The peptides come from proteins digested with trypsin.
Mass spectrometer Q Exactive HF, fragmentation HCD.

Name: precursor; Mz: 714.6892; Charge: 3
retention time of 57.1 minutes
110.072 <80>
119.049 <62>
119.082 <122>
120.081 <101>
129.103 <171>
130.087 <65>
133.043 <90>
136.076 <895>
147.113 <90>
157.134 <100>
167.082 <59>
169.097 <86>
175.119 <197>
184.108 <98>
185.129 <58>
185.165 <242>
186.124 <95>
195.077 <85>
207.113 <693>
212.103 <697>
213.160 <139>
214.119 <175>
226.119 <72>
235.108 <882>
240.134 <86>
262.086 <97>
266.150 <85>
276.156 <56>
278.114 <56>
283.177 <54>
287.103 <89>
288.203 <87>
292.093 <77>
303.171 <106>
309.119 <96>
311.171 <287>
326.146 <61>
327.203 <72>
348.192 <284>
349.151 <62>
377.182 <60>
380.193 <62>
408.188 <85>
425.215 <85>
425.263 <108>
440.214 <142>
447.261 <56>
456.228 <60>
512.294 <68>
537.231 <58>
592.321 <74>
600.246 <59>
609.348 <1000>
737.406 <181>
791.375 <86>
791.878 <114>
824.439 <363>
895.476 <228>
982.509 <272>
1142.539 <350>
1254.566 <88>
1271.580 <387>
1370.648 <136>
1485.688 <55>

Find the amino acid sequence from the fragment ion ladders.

For precursor m/z 714.6892 and charge 3+: neutral mass 2141.046 Da.

y ions in order from the C-terminus, measured from water plus a proton (19.018):
y1 175.119: +156.101 = R
y2 288.203: +113.084 = L/I
y3 425.263: +137.060 = H
y4 512.294: +87.031 = S
y5 609.348: +97.054 = P
y6 737.406: +128.058 = Q
y7 824.439: +87.033 = S
y8 895.476: +71.037 = A
y9 982.509: +87.033 = S
y10 1142.539: +160.030 = C(+57.02)
y11 1271.580: +129.041 = E
y12 1370.648: +99.068 = V
Remaining mass between the last y ion and MH+: 771.41 = an unresolved gap

From the N-terminus, the b series, with one proton (1.007) as its origin:
b2 235.108: +234.101 = possibly A + Y, or F + S, or H + P (order not shown)
b3 348.192: +113.084 = L/I
b4 447.261: +99.069 = V

Across the two ladders, b 447.261 to the complement of y 1370.648: 325.15 = an unresolved gap

Partial sequence: [gap 234.101]LV[gap 325.15]VEC[+57.0215]SASQPSHLR. L = Leu or Ile.

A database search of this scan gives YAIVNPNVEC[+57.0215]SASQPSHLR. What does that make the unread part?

YA weighs 234.100, for the gap of 234.101.
NPN weighs 325.139, for the gap of 325.15.
Total: 2141.032 Da calculated, 2141.046 Da from the precursor.

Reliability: 99%
Fragment annotation: 110.072 (H immonium), 133.043 (C(cam) immonium), 136.076 (Y immonium), 157.134 (internal AI-CO), 175.119 (y1), 184.108 (internal NP-CO), 185.129 (internal AI), 185.165 (internal IV-CO), 186.124 (internal VN-CO), 207.113 (a2), 212.103 (internal NP), 213.160 (internal IV), 214.119 (internal VN), 226.119 (internal QP), 235.108 (b2), 288.203 (y2), 311.171 (internal VNP), 326.146 (internal NPN), 327.203 (internal IVN), 348.192 (b3), 425.215 (internal VNPN), 425.263 (y3), 440.214 (internal PNVE), 447.261 (b4), 512.294 (y4), 592.321 (y5-NH3), 600.246 (internal PNVEC[+57.0215]), 609.348 (y5), 737.406 (y6), 791.375 (y14^2), 791.878 (y14^2 13C), 824.439 (y7), 895.476 (y8), 982.509 (y9), 1142.539 (y10), 1271.580 (y11), 1370.648 (y12)